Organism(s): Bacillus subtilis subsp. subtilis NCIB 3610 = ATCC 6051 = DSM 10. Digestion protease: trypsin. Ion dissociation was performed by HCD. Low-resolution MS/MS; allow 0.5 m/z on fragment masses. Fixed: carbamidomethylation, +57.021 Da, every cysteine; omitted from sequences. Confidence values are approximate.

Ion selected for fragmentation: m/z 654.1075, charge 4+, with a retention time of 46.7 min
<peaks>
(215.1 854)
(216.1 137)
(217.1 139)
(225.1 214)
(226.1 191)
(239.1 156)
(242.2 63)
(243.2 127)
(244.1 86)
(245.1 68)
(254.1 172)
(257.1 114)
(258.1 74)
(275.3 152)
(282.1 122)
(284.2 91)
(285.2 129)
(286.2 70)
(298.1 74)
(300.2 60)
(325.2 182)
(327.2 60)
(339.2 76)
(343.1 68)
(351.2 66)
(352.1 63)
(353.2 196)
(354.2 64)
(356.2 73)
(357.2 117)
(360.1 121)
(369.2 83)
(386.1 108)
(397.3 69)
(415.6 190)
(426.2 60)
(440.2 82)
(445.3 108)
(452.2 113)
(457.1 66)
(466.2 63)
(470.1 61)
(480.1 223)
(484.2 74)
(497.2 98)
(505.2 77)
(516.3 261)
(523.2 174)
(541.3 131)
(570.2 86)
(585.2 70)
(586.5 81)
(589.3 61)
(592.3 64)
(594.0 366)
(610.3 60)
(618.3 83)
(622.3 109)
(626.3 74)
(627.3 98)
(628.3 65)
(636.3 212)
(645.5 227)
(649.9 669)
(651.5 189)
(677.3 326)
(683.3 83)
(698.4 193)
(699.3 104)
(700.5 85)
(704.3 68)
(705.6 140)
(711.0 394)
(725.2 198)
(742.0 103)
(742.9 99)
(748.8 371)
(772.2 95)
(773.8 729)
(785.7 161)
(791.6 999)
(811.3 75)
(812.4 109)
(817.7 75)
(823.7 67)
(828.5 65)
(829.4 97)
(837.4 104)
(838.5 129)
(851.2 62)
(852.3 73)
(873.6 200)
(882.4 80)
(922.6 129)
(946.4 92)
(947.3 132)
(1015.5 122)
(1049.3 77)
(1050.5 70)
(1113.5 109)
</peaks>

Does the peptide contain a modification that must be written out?
No reportable modification.

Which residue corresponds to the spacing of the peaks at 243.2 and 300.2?
The gap equals 57.0 and corresponds to glycine (G), which has a residue mass of 57.0.

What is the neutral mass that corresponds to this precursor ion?
Evaluating 4 × (m/z − 1.00728) gives 2612.401 Da.

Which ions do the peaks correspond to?
275.3 y2 +KK, 445.3 y4 +AV, 829.4 y7 +IRD, 594.0 y10++ +IDE, 651.5 y11++ +D, 725.2 y12++ +F, 773.8 y13++ +P, 837.4 y14++ +K, 946.4 y16++ +FA, 677.3 y17+++ +H, 711.0 y18+++ +T, 748.8 y19+++ +L, 791.6 y21+++ +GA, 243.2 b2 +EL, 300.2 b3 +G, 484.2 b5 +AL, 698.4 y6-H2O, 225.1 b2-H2O, 282.1 b3-H2O, 353.2 b4-H2O, 466.2 b5-H2O, 704.3 b7-H2O, 1050.5 b10-H2O, 215.1 a2, 649.9 prec-H2O++++, 354.2 b4-H2O isotope, 699.3 y6-H2O isotope

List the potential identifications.
#1 ELGALTHFAKPFDIDEIRDAVKK [confident]

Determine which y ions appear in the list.
y2, y4, y7, y10, y11, y12, y13, y14, y16, y17, y18, y19 and y21.

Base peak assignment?
The m/z 791.6 peak is y21+++, meaning the last 21 residues (GALTHFAKPFDIDEIRDAVKK), charge 3+.

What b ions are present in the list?
b2, b3 and b5.

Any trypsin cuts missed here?
After R18 and K22; 2 in total.